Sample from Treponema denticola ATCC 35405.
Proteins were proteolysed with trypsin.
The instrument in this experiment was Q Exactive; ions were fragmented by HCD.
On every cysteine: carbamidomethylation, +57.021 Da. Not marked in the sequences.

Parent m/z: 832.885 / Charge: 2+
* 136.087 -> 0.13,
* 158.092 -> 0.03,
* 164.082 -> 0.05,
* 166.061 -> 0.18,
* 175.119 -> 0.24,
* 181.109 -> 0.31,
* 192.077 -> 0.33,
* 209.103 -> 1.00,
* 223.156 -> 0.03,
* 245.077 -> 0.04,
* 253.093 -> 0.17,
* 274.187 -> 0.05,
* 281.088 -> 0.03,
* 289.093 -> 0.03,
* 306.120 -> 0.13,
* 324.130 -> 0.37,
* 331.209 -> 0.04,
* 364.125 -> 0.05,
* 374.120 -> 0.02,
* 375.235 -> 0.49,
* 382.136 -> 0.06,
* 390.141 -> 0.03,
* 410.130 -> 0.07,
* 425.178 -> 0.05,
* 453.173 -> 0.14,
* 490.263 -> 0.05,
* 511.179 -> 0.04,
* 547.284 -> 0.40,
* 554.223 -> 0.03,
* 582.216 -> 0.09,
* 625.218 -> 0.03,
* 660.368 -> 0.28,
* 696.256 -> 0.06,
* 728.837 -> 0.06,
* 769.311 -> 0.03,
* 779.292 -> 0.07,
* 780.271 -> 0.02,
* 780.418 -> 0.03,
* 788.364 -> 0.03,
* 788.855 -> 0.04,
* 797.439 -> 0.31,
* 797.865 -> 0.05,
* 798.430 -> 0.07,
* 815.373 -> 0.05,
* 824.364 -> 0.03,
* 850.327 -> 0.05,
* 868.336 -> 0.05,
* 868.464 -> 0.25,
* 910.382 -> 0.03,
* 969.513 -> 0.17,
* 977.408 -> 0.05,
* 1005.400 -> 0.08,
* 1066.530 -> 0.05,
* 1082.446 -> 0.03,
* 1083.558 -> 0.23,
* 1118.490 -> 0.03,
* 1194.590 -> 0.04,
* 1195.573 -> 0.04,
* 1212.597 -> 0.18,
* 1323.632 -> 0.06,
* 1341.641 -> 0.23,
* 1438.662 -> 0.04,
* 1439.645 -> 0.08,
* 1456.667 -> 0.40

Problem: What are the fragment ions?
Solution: 175.119: y1 +R; 274.187: y2 +V; 375.235: y3 +T; 490.263: y4 +D; 547.284: y5 +G; 660.368: y6 +I; 868.464: y8 +AH; 969.513: y9 +T; 1083.558: y10 +N; 1212.597: y11 +E; 1341.641: y12 +E; 1456.667: y13 +D; 728.837: y13^2; 209.103: b2 +AH; 324.130: b3 +D; 453.173: b4 +E; 582.216: b5 +E; 696.256: b6 +N; 868.336: b8 +TA; 1005.400: b9 +H; 1118.490: b10 +I; 158.092: y1-17; 1066.530: y10-17; 1194.590: y11-18; 1195.573: y11-17; 1323.632: y12-18; 1438.662: y13-18; 1439.645: y13-17; 788.364: y14-18^2; 788.855: y14-17^2; 306.120: b3-18; 779.292: b7-18; 850.327: b8-18; 181.109: a2; 425.178: a4; 554.223: a5; 977.408: a9; 245.077: internal DE; 253.093: internal HD; 364.125: internal HDE-18; 374.120: internal DEE; 382.136: internal HDE; 511.179: internal HDEE

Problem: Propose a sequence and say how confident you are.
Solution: AHDEENTAHIGDTVR - very strong